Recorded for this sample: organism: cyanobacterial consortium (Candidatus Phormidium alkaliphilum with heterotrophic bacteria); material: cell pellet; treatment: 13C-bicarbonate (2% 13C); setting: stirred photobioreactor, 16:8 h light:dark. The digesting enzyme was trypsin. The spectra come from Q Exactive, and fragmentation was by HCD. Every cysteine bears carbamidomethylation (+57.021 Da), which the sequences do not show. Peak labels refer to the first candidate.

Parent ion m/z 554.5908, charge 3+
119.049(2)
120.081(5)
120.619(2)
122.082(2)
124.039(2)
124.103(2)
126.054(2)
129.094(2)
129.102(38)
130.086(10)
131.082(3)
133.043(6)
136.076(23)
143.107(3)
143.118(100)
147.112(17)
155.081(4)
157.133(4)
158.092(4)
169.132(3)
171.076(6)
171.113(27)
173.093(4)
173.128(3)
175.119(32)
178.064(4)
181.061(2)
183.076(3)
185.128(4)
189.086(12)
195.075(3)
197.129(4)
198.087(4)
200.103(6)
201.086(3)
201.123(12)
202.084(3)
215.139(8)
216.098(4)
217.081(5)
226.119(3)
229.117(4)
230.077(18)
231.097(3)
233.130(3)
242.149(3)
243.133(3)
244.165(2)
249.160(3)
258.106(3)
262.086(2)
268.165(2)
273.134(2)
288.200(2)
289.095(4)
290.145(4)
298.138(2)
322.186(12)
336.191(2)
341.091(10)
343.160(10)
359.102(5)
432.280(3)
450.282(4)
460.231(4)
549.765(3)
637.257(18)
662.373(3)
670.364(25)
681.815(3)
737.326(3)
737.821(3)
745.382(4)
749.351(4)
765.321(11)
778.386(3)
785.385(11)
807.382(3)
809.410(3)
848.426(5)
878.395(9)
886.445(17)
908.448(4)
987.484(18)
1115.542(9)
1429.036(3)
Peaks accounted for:
* 120.081 = immonium F
* 133.043 = immonium C(cam)
* 136.076 = immonium Y
* 143.118 = a2
* 158.092 = y1-NH3
* 171.113 = b2
* 175.119 = y1
* 189.086 = int ES-CO
* 201.123 = int VE-CO
* 217.081 = int ES
* 229.117 = int VE
* 289.095 = int CQ
* 322.186 = y2
* 450.282 = y3
* 549.765 = y9-NH3^2
* 670.364 = y5
* 681.815 = y11^2
* 737.326 = y12-H2O^2
* 737.821 = y12-NH3^2
* 785.385 = y6
* 886.445 = y7
* 987.484 = y8
* 1115.542 = y9
Peptide call: AVESCQTTDGYKFR, probability 99%
Chemical formula: C70H108N20O25S; Matched intensity: 52%; Bonds covered: 10 of 13; Precursor neutral mass: 1660.751 Da